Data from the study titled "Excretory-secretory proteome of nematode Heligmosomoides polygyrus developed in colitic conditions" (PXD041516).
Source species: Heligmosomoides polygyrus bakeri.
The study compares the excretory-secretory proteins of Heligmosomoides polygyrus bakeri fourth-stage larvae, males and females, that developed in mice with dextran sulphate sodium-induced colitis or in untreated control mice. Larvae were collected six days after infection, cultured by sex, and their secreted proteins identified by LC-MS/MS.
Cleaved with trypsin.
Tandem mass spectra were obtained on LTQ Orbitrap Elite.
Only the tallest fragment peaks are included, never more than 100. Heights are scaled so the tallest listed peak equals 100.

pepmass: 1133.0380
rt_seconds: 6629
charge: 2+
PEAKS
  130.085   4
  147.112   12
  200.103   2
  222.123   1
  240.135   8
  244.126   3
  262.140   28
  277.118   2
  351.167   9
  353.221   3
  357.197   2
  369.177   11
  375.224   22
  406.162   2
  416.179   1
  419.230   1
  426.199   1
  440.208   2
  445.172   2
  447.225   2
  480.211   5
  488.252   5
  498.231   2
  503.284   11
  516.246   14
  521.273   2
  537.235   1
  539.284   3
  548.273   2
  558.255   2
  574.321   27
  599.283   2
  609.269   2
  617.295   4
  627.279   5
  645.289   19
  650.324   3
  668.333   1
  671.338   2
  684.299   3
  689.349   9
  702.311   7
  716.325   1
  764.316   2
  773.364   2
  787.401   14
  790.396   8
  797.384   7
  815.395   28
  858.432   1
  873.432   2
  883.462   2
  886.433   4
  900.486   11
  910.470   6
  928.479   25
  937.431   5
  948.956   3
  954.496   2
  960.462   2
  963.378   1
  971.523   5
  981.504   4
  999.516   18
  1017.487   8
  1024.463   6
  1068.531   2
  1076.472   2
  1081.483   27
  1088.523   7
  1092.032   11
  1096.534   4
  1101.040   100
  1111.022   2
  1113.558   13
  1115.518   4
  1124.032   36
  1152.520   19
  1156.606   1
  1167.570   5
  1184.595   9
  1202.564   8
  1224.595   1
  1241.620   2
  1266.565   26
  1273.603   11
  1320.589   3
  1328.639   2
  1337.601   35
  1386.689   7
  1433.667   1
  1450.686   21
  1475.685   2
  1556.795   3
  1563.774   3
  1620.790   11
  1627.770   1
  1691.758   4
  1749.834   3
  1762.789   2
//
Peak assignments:
- 130.085: y1-NH3+
- 147.112: y1+
- 200.103: internal-AQ
- 222.123: b2-H2O+
- 240.135: b2+
- 244.126: y2-H2O+
- 262.140: y2+
- 277.118: internal-EF
- 351.167: b3-H2O+
- 369.177: b3+
- 375.224: y3+
- 406.162: internal-EFE
- 416.179: internal-TDAQ
- 447.225: internal-FEGL
- 488.252: a4+
- 498.231: b4-H2O+
- 503.284: y4+
- 516.246: b4+
- 548.273: b10-H2O++
- 574.321: y5+
- 617.295: a5+
- 627.279: b5-H2O+
- 645.289: b5+
- 671.338: y6-H2O+
- 684.299: b6-H2O+
- 689.349: y6+
- 702.311: b6+
- 773.364: y7-NH3+
- 787.401: a7+
- 790.396: y7+
- 797.384: b7-H2O+
- 815.395: b7+
- 873.432: y8-CH4SO+
- 900.486: a8+
- 910.470: b8-H2O+
- 928.479: b8+
- 937.431: y8+
- 948.956: y18++
- 960.462: y9-CH4SO+
- 971.523: a9+
- 981.504: b9-H2O+
- 999.516: b9+
- 1017.487: y10-CH4SO+
- 1024.463: y9+
- 1081.483: y10+
- 1088.523: y11-CH4SO+
- 1096.534: b10-NH3+
- 1101.040: parent-CH4SO++
- 1113.558: b10+
- 1124.032: parent-H2O++
- 1152.520: y11+
- 1156.606: a11+
- 1167.570: b11-NH3+
- 1184.595: b11+
- 1202.564: y12-CH4SO+
- 1224.595: b12-NH3+
- 1241.620: b12+
- 1266.565: y12+
- 1273.603: y13-CH4SO+
- 1328.639: b13+
- 1337.601: y13+
- 1386.689: y14-CH4SO+
- 1433.667: y14-NH3+
- 1450.686: y14+
- 1475.685: b14+
- 1556.795: y16-CH4SO+
- 1563.774: y15+
- 1620.790: y16+
- 1627.770: b16-CH4SO+
- 1691.758: b16+
- 1749.834: y17+
- 1762.789: b17+
Sequence: (pyro)-QKEFEGLLANAGSM(ox)TDAQIDK
Confidence: 0.99
Could also be: none found
Modified residues: cyclisation to pyroglutamate on the N-terminus and oxidation on M14
Chemical formula: C96H153N25O36S
Error: -0.7 ppm
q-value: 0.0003
Precursor neutral mass: 2264.061 Da
Residues the ladder does not order: Q1-K2